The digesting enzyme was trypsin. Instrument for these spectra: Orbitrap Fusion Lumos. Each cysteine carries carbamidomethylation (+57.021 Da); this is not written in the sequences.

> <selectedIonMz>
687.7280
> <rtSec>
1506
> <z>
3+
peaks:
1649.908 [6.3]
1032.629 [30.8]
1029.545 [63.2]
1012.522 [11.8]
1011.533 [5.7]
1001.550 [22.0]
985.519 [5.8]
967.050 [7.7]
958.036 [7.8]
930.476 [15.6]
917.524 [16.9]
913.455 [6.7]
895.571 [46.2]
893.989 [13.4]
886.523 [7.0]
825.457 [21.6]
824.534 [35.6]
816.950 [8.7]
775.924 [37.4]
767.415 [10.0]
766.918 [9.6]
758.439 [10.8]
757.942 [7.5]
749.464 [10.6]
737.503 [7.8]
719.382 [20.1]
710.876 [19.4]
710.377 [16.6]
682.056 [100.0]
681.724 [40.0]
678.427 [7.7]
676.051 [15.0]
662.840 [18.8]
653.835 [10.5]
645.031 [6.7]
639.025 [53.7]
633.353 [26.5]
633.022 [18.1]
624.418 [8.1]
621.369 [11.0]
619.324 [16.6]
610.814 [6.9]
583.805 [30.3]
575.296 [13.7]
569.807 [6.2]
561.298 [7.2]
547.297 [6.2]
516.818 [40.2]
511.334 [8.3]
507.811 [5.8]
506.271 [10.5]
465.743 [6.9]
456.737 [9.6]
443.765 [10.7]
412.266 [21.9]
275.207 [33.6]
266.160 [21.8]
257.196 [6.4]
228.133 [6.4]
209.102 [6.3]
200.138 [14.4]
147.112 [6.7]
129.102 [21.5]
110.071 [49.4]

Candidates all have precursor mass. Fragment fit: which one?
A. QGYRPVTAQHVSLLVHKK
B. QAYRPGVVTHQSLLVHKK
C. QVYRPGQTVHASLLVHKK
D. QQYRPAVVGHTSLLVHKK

Chosen: C (QVYRPGQTVHASLLVHKK).

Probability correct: 99%
Assignments:
- 110.071: imm H
- 129.102: y(1)-H2O
- 147.112: y(1)
- 200.138: a(2)
- 209.102: int. HA
- 228.133: b(2)
- 257.196: y(2)-H2O
- 266.160: int. HK
- 275.207: y(2)
- 412.266: y(3)
- 456.737: b(8)-H2O++
- 465.743: b(8)++
- 506.271: b(9)-H2O++
- 507.811: y(9)-H2O++
- 511.334: y(4)
- 516.818: y(9)++
- 547.297: b(4)
- 575.296: b(10)-NH3++
- 583.805: b(10)++
- 610.814: b(11)-NH3++
- 619.324: b(11)++
- 624.418: y(5)
- 653.835: b(12)-H2O++
- 662.840: b(12)++
- 681.724: precursor-H2O+++
- 682.056: precursor-NH3+++
- 710.377: b(13)-H2O++
- 710.876: b(13)-NH3++
- 719.382: b(13)++
- 737.503: y(6)
- 757.942: y(14)++
- 758.439: y(14)++ M+1
- 766.918: b(14)-H2O++
- 767.415: b(14)-NH3++
- 775.924: b(14)++
- 816.950: b(15)-NH3++
- 824.534: y(7)
- 825.457: b(15)++
- 893.989: b(16)++
- 895.571: y(8)
- 913.455: b(8)-NH3
- 917.524: y(16)++
- 930.476: b(8)
- 958.036: b(17)++
- 967.050: y(17)++
- 1001.550: a(9)
- 1011.533: b(9)-H2O
- 1012.522: b(9)-NH3
- 1029.545: b(9)
- 1032.629: y(9)
- 1649.908: b(15)